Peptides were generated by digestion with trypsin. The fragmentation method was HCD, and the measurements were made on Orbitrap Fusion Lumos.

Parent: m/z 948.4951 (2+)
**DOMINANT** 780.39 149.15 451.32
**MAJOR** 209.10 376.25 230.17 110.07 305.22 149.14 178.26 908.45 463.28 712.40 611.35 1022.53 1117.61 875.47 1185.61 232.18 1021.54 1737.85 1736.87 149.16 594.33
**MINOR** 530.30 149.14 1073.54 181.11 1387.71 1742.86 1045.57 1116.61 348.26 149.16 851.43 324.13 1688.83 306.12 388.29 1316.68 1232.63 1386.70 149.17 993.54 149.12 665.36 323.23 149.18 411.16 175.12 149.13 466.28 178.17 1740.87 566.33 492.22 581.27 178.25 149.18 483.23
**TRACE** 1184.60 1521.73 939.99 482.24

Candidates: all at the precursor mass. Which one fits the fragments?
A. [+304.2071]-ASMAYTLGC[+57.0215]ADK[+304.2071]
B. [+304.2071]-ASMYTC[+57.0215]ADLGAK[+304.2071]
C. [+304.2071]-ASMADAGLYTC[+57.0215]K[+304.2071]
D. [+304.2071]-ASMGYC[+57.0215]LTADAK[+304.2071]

Candidate C. Series b and y, matched ions: 5 for A, 4 for B, 15 for C and 4 for D.

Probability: 0.99
Annotated peaks: 451.32: y1 | 611.35: y2 | 712.40: y3 | 875.47: y4 | 1045.57: y6 | 1116.61: y7 | 376.25: b1 | 463.28: b2 | 594.33: b3 | 665.36: b4 | 780.39: b5 | 851.43: b6 | 908.45: b7 | 1021.54: b8 | 1184.60: b9 | 348.26: a1 | 566.33: a3 | 993.54: a8 | 939.99: parent-NH3²⁺ | 305.22: intact tag